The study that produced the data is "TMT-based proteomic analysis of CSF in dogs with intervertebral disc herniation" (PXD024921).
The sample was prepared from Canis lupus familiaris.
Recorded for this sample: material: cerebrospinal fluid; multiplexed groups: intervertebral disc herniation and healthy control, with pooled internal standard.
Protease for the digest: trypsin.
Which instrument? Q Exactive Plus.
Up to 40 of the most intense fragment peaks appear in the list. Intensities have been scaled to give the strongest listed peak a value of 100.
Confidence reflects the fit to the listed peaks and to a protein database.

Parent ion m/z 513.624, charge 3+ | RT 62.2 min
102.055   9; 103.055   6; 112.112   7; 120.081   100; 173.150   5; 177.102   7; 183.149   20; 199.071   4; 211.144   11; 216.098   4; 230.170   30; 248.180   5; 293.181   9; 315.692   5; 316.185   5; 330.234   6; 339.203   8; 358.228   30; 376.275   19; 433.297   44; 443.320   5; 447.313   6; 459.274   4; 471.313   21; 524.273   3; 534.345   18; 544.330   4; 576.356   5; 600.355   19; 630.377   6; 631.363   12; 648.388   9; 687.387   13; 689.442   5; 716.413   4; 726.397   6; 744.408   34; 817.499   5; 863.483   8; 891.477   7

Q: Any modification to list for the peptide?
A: Yes, this peptide carries a TMT 6/10/11-plex tag on the N-terminus and a TMT 6/10/11-plex tag on K10.

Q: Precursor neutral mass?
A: 1537.850 Da; that is (m/z − 1.00728) times 3.

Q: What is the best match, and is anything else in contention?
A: [TMT6plex]-QIESGFNTGK[TMT6plex] (confidence 0.99)

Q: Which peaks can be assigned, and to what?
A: [(120.08, "immonium F"), (433.30, "y2"), (744.41, "b5"), (230.17, "intact tag"), (358.23, "b1"), (471.31, "b2"), (376.28, "y1"), (600.36, "b3"), (534.35, "y3"), (687.39, "b4"), (631.36, "y4-17"), (648.39, "y4"), (102.06, "immonium E"), (863.48, "a6"), (891.48, "b6"), (330.23, "a1"), (630.38, "y4-18"), (726.40, "b5-18"), (315.69, "y4-18^2+"), (316.19, "y4-17^2+"), (443.32, "a2"), (216.10, "internal NT"), (716.41, "a5")]

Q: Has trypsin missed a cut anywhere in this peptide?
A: None present.

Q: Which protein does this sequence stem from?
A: Ig-like domain-containing protein (A0A8C0Q5S7), residues 132 to 141 (not unique: other genes encoding it, 3).

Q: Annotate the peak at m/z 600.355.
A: m/z 600.355 is due to b3, that is, the first 3 residues (QIE), charge 1+.

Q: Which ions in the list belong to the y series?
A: y1, y2, y3 and y4.